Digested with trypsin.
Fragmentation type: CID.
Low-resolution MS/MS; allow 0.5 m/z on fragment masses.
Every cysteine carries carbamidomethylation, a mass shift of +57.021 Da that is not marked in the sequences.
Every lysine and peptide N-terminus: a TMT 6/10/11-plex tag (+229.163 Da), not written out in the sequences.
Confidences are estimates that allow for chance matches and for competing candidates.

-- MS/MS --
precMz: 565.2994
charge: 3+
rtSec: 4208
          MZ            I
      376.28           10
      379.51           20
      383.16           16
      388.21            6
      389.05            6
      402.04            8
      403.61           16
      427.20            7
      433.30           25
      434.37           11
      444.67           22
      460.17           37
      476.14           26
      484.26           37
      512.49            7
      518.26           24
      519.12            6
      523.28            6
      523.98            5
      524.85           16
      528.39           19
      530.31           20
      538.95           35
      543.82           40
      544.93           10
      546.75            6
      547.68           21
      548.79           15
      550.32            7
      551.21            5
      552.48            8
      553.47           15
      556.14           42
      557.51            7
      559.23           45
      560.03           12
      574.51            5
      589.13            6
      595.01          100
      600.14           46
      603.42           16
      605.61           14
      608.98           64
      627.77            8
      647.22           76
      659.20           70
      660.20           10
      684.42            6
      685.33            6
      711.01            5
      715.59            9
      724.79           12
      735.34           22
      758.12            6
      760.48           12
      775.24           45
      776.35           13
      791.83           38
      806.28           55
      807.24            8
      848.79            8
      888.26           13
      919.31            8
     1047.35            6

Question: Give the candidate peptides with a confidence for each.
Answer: GDTGVFLQYTHAR
Estimated confidence: 0.99
Alternatives: -

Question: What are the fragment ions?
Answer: [(383.16, "y(3)"), (388.21, "y(6)(2+)"), (402.04, "b(2)"), (403.61, "b(6)(2+)"), (444.67, "y(7)(2+)"), (460.17, "b(7)(2+)"), (484.26, "y(4)"), (518.26, "y(8)(2+)"), (559.23, "parent-18(3+)"), (605.61, "b(9)(2+)"), (647.22, "y(5)"), (659.20, "b(5)"), (660.20, "b(5) 13C"), (724.79, "b(11)(2+)"), (760.48, "b(12)(2+)"), (775.24, "y(6)"), (776.35, "y(6) 13C"), (806.28, "b(6)"), (807.24, "b(6) 13C"), (888.26, "y(7)"), (919.31, "b(7)"), (1047.35, "b(8)")]

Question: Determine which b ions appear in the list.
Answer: b2, b5, b6, b7, b8, b9, b11 and b12.

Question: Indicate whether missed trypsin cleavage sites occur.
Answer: Count: 0.

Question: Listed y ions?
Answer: y3, y4, y5, y6, y7 and y8.